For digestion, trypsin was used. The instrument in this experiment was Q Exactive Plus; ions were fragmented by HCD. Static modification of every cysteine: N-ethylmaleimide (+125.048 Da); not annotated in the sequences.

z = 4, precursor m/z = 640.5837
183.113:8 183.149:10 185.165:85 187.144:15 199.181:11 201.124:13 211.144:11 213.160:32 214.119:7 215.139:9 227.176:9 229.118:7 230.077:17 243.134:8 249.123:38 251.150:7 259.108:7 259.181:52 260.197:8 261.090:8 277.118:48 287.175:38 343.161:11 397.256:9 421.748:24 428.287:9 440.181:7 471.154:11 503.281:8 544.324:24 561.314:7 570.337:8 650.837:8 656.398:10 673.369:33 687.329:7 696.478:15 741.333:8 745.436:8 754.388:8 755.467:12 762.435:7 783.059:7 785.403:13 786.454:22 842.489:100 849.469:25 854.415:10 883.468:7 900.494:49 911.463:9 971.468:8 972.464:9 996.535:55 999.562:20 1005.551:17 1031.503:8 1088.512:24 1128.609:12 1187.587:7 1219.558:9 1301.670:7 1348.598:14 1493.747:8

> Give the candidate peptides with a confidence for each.
#1 IVNDIFNHIYAMEVNLEFHIK: 99%

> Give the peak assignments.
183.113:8[unassigned] 183.149:10[unassigned] 185.165:85[a2] 187.144:15[unassigned] 199.181:11[unassigned] 201.124:13[unassigned] 211.144:11[unassigned] 213.160:32[b2] 214.119:7[unassigned] 215.139:9[unassigned] 227.176:9[unassigned] 229.118:7[unassigned] 230.077:17[unassigned] 243.134:8[unassigned] 249.123:38[unassigned] 251.150:7[unassigned] 259.108:7[unassigned] 259.181:52[unassigned] 260.197:8[y2] 261.090:8[unassigned] 277.118:48[unassigned] 287.175:38[unassigned] 343.161:11[int(NDI)] 397.256:9[y3] 421.748:24[unassigned] 428.287:9[unassigned] 440.181:7[unassigned] 471.154:11[unassigned] 503.281:8[unassigned] 544.324:24[y4] 561.314:7[unassigned] 570.337:8[unassigned] 650.837:8[b11(2+)] 656.398:10[unassigned] 673.369:33[y5] 687.329:7[unassigned] 696.478:15[unassigned] 741.333:8[unassigned] 745.436:8[unassigned] 754.388:8[unassigned] 755.467:12[unassigned] 762.435:7[unassigned] 783.059:7[y19(3+)] 785.403:13[unassigned] 786.454:22[y6] 842.489:100[unassigned] 849.469:25[unassigned] 854.415:10[unassigned] 883.468:7[y7-17] 900.494:49[y7] 911.463:9[unassigned] 971.468:8[unassigned] 972.464:9[unassigned] 996.535:55[unassigned] 999.562:20[y8] 1005.551:17[unassigned] 1031.503:8[unassigned] 1088.512:24[unassigned] 1128.609:12[y9] 1187.587:7[unassigned] 1219.558:9[unassigned] 1301.670:7[unassigned] 1348.598:14[unassigned] 1493.747:8[y12]